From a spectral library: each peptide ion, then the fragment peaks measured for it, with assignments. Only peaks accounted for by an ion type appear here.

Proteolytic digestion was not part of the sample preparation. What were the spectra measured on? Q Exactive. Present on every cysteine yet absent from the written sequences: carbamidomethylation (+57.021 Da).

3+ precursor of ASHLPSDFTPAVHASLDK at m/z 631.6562
141.102	8	int PA-CO
147.113	5	y1
157.097	4	int PS-CO
169.097	14	int PA
185.093	16	int PS
209.103	9	int HA
223.155	11	int HL-CO
251.150	19	int HL
262.140	12	y2
278.125	34	b3-H2O
282.109	4	int PSD-H2O
296.136	100	b3
300.119	32	int PSD
335.679	10	y6(2+)
338.182	4	int SHL
381.224	19	a4
405.225	8	int PAVH
409.220	51	b4
447.188	9	int PSDF
462.256	16	y4
469.259	19	y9(2+)
476.262	10	int PAVHA
533.293	23	y5
548.236	8	int PSDFT
563.292	5	int PAVHAS
670.354	31	y6
708.331	18	b7
742.874	13	y14(2+)
769.422	12	y7
840.458	12	y8
855.399	17	b8
919.501	8	y9-H2O
937.511	83	y9
938.437	10	b9-H2O
956.447	11	b9
1038.559	12	y10
1124.536	5	b11
1185.624	8	y11
Confidence: 99%

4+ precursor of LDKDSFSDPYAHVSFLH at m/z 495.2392
156.077	100	y1
201.123	7	a2
269.161	4	y2
332.160	14	int PYA
357.519	13	y9(3+)
359.156	7	int DKD
370.199	21	y6(2+)
405.717	7	y7(2+)
416.228	4	y3
446.188	6	b8-NH3(2+)
469.219	19	int PYAH
487.249	13	y8(2+)
503.262	25	y4
535.774	50	y9(2+)
559.273	12	b5
568.290	13	int PYAHV
584.320	12	y5-H2O
602.330	15	y5
706.339	4	b6
739.390	20	y6
810.425	20	y7
973.492	6	y8
Confidence: 99%

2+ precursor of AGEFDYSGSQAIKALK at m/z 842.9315
147.113	17	y1
187.072	25	int GE
242.186	5	y2-H2O
258.108	51	b3
260.197	17	y2
263.103	7	int FD
277.118	8	int EF
331.234	27	y3
334.140	7	int GEF
344.156	9	int GSQA
441.319	5	y4-H2O
449.167	10	int GEFD
459.328	42	y4
520.204	18	b5
572.414	8	y5
583.335	9	y11(2+)
643.449	10	y6
683.269	6	b6
714.379	16	y13(2+)
858.542	9	y8
915.561	67	y9
1002.595	100	y10
1165.660	59	y11
1280.683	50	y12
Confidence: 99%

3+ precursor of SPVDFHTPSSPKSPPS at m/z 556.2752
157.097	53	a2
167.082	5	b2-H2O
169.134	14	int PV-CO
185.092	37	b2
195.113	4	int PP
197.129	5	int PV
203.103	46	y2
226.155	18	int PK
239.114	7	int HT
266.150	4	b3-H2O
282.145	6	y3-H2O
284.161	5	b3
300.156	100	y3
312.155	6	int PVD
313.188	6	int SPK
341.182	7	y7-H2O(2+)
386.183	6	int FHT
387.188	12	y4
399.187	9	b4
400.163	9	int DFH
442.230	9	y9(2+)
497.273	11	y5-H2O
499.231	5	int VDFH
501.209	12	int DFHT
546.258	5	b5
584.305	17	int PSSPKS
596.284	6	int PVDFH
612.337	17	y6
625.814	4	y12-H2O(2+)
631.813	5	b12-H2O(2+)
640.819	4	b12(2+)
655.321	3	a6
665.307	6	b6-H2O
683.320	11	b6
692.332	4	y13(2+)
697.332	4	int PVDFHT
699.369	7	y7
732.860	8	b14(2+)
741.869	4	y14(2+)
766.352	5	b7-H2O
784.363	8	b7
786.401	7	y8
865.443	4	y9-H2O
883.453	29	y9
950.434	4	b9-H2O
984.502	5	y10
Confidence: 99%

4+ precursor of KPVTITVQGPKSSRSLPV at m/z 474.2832
173.129	33	int VT-CO
197.129	17	y2-H2O
201.124	12	int VT
215.139	80	y2
226.155	28	b2
280.166	12	int PVT-H2O
298.177	25	int PVT
307.213	23	b3-H2O
325.224	24	b3
408.261	43	b4-H2O
426.272	100	b4
493.960	9	b14(3+)
514.300	27	y10(2+)
521.346	12	b5-H2O
522.972	26	b15(3+)
539.356	44	b5
560.666	53	b16(3+)
569.322	36	y11-H2O(2+)
578.328	23	y11(2+)
622.392	20	b6-H2O
627.864	41	y12(2+)
640.404	26	b6
658.389	8	y6
678.387	88	y13(2+)
739.475	7	b7
745.422	33	y7
776.447	17	y15-H2O(2+)
873.516	9	y8
970.569	24	y9
1027.591	38	y10
1155.649	12	y11
Confidence: 99%